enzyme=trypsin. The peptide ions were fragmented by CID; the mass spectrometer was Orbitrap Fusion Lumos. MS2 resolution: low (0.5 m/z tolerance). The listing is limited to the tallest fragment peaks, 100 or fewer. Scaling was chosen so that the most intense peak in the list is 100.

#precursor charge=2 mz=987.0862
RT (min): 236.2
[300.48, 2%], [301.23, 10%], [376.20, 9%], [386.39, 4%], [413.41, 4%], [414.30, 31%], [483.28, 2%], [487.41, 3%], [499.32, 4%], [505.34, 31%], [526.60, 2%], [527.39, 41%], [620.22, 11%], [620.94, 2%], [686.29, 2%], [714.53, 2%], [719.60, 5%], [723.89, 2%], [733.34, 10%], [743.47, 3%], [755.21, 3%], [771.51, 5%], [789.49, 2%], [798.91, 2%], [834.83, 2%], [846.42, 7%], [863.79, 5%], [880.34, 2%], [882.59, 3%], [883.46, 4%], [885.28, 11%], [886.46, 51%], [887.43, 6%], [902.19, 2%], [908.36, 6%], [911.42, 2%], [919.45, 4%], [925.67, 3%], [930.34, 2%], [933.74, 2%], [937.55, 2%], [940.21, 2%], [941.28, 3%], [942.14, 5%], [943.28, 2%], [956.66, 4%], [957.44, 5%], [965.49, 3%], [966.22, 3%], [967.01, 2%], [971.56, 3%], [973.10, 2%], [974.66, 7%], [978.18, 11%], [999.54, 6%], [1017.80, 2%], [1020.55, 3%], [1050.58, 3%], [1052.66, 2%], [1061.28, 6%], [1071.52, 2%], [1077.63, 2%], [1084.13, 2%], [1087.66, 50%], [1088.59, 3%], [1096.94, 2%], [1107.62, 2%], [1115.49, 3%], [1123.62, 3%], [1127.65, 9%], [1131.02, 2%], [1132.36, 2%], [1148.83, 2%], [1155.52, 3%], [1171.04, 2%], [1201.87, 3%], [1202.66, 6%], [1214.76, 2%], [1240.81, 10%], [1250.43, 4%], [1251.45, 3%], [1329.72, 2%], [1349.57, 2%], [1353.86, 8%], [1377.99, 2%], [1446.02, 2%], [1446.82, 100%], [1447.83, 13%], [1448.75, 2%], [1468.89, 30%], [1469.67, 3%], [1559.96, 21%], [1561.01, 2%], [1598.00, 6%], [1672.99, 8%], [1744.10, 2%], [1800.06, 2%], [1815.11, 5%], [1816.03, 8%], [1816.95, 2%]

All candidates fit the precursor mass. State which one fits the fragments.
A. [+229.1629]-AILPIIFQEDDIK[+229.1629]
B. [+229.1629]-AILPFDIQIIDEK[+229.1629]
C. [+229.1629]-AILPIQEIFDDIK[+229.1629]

B

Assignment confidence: secure
Labelled peaks: 376.20 (y1), 505.34 (y2), 620.22 (y3), 733.34 (y4), 846.42 (y5), 974.66 (y6), 1087.66 (y7), 1202.66 (y8), 1446.82 (y10), 723.89 (y10²⁺), 1559.96 (y11), 1672.99 (y12), 301.23 (b1), 414.30 (b2), 527.39 (b3), 771.51 (b5), 886.46 (b6), 999.54 (b7), 1127.65 (b8), 1240.81 (b9), 1353.86 (b10), 1468.89 (b11), 1598.00 (b12), 487.41 (y2-H2O), 956.66 (y6-H2O), 386.39 (a2), 499.32 (a3), 743.47 (a5), 978.18 (p-H2O²⁺), 887.43 (b6 13C), 1088.59 (y7 13C), 1447.83 (y10 13C), 1561.01 (y11 13C)